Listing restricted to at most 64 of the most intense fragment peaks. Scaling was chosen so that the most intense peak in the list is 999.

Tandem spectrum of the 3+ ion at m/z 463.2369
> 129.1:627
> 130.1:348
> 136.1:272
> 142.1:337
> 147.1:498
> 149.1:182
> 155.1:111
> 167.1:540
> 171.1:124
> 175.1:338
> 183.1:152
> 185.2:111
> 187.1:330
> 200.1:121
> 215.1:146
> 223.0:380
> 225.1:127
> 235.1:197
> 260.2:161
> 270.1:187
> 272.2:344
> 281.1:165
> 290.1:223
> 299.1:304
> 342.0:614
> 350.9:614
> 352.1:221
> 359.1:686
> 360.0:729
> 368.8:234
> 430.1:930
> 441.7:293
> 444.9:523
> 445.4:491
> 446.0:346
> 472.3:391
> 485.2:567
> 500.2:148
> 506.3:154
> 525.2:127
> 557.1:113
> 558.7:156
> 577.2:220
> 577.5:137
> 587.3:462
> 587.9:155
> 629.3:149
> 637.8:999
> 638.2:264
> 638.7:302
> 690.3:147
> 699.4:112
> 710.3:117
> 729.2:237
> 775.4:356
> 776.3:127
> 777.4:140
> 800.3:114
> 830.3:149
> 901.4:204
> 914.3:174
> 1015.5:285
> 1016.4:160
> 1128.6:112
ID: ITGFH[+57.0215]GSADANLK
How sure: fair
Other possibilities: ITGFHGSAD[+57.0215]ANLK (speculative)
Assignments under the best match: 129.1 y1-H2O | 147.1 y1 | 187.1 a2 | 215.1 b2 | 260.2 y2 | 272.2 b3 | 360.0 y7++ | 445.4 y4 | 472.3 b9++ | 485.2 y9++ | 558.7 y10++ | 587.3 y11++ | 637.8 y12++ | 775.4 y8 | 776.3 y8 isotope | 1128.6 b11

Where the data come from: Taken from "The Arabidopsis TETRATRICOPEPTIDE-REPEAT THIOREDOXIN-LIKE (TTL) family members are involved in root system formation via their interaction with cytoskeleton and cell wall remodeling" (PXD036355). This sample is of Arabidopsis thaliana origin. Sample conditions: material: seedlings (2-week-old); extract: anti-GFP immunoprecipitate. Protein cleavage by trypsin. Acquisition instrument: Orbitrap Fusion. The fragment scans are low resolution (about ±0.5 m/z).